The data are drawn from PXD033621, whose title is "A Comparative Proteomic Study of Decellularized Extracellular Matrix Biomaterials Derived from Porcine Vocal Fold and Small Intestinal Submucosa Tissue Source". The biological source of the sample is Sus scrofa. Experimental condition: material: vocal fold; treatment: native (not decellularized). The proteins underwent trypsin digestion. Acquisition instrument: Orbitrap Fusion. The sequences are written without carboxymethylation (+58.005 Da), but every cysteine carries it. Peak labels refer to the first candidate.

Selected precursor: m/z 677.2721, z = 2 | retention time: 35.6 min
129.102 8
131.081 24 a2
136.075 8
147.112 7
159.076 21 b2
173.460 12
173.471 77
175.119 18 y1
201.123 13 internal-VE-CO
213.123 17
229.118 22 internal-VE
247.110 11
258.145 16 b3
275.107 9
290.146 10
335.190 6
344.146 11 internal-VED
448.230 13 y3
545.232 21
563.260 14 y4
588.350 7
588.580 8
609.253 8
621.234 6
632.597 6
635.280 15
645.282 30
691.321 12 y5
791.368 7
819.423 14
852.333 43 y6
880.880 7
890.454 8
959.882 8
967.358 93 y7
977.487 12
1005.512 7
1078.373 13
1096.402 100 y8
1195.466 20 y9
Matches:
1. SAVEDCQDSWR (99%)
Formula: C54H80N16O23S
Mass error: -0.5 ppm
Share of listed intensity explained: 55%
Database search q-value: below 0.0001
Measured neutral mass: 1352.530 Da